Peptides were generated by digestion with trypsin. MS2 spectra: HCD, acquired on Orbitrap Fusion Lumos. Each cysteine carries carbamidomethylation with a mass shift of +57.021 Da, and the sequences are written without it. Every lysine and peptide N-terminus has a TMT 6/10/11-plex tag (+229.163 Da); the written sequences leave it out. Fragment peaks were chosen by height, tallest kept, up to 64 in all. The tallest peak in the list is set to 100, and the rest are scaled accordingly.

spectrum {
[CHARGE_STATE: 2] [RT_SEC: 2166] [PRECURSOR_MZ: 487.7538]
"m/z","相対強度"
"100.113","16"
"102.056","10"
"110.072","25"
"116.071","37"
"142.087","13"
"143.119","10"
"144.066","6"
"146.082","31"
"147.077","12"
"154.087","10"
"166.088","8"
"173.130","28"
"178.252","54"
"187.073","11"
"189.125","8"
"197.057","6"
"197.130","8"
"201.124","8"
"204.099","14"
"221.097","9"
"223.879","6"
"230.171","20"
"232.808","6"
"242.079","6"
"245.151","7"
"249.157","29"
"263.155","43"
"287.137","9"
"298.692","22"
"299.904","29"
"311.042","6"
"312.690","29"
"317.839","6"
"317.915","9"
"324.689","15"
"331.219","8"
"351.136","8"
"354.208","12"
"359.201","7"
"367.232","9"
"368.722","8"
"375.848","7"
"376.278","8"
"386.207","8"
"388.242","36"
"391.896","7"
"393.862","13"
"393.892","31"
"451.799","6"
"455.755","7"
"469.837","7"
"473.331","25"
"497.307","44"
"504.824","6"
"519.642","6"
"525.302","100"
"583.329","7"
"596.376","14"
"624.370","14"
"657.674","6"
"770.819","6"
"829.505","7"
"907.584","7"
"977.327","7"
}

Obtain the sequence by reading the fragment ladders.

Neutral mass 973.493 Da (precursor m/z 487.7538, 2+).

Series: y; read from: C-terminus; start: water plus a proton (19.018):
y1 147.077: +128.059 = Q
y2 204.099: +57.022 = G
y3 351.136: +147.037 = M(+15.99)
Gap from the last y ion to MH+: 623.36 = a gap (residues unknown)

Series: b; read from: N-terminus; start: a proton (1.007):
b1 331.219: +330.212 = T with the terminal +229.16
b2 388.242: +57.023 = G
b3 525.302: +137.060 = H
b4 624.370: +99.068 = V
From the last b ion to the whole peptide (MH+ - H2O): 332.12 = a gap (residues unknown)

The peptide that matches is TGHVM[Oxidation]GQ, with a calculated mass of 973.485 Da.

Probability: 99%
Fragment ions:
  110.072 imm. H
  147.077 y1
  187.073 y2-NH3
  204.099 y2
  230.171 cleaved tag
  287.137 y3-CH4SO
  312.690 b4++
  331.219 b1
  351.136 y3
  386.207 b5++
  388.242 b2
  455.755 parent-CH4SO++
  497.307 a3
  525.302 b3
  596.376 a4
  624.370 b4